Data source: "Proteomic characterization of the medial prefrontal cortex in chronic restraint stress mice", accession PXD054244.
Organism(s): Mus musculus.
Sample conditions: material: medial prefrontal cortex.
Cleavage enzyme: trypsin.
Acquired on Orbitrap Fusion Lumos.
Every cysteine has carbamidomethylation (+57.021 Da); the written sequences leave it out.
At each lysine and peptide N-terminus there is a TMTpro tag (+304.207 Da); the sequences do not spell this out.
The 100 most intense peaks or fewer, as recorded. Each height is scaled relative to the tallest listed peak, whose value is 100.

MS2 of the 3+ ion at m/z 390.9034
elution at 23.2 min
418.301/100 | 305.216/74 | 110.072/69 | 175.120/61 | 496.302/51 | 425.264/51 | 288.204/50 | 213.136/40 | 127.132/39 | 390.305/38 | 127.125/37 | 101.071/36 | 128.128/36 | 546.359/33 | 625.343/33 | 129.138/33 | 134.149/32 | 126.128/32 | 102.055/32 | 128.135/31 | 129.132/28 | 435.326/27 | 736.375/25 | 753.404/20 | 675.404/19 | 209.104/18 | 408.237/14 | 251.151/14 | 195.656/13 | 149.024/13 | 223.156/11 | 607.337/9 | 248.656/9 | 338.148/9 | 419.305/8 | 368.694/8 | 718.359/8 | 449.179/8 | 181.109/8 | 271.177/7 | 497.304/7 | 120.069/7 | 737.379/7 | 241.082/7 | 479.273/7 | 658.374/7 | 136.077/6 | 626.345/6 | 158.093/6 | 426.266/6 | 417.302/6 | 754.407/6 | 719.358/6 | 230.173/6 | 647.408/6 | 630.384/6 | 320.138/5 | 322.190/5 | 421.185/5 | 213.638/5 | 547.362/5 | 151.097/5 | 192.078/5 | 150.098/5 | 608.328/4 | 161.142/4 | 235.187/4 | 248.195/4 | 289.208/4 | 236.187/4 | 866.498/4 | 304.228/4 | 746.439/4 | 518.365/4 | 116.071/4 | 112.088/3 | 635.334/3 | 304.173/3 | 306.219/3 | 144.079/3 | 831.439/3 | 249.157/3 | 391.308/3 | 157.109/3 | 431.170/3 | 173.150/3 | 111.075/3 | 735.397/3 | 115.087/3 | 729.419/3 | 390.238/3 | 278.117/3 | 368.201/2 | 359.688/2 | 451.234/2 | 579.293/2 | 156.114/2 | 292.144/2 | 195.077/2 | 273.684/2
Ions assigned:
175.120: y1
288.204: y2
425.264: y3
213.136: y3 2+
496.302: y4
248.656: y4 2+
625.343: y5
753.404: y6
418.301: b1
546.359: b2
675.404: b3
746.439: b4
157.109: y1-H2O
158.093: y1-NH3
271.177: y2-NH3
408.237: y3-NH3
479.273: y4-NH3
607.337: y5-H2O
304.173: y5-H2O 2+
735.397: y6-H2O
736.375: y6-NH3
368.201: y6-H2O 2+
368.694: y6-NH3 2+
658.374: b3-NH3
729.419: b4-NH3
518.365: a2
647.408: a3
181.109: internal-AH-CO
209.104: internal-AH
223.156: internal-HL-CO
251.151: internal-HL
320.138: internal-EAH-H2O
322.190: internal-AHL
338.148: internal-EAH
451.234: internal-EAHL
101.071: Q immonium
102.055: E immonium
110.072: H immonium
112.088: R-NH3 immonium
305.216: intact tag
126.128: reporter
127.125: reporter
127.132: reporter
128.128: reporter
128.135: reporter
129.132: reporter
129.138: reporter
134.149: reporter
111.075: H immonium isotope
213.638: y3 2+ isotope
249.157: y4 2+ isotope
289.208: y2 isotope
306.219: intact tag isotope
419.305: b1 isotope
426.266: y3 isotope
497.304: y4 isotope
547.362: b2 isotope
626.345: y5 isotope
737.379: y6-NH3 isotope
754.407: y6 isotope
Match: LQEAHLR
Conf.: 0.99
Competing matches: none in contention
Elemental formula: C45[13C]7H88N14[15N]2O14 | Monoisotopic mass: 1169.6841 Da | Error: +3.6 ppm | Explained intensity: 83% | Bond coverage: 6 of 6 | From protein: Sodium-dependent proline transporter (Slc6a7, Q6PGE7) | Protein's organism: Mus musculus | Stretches of unproven order: none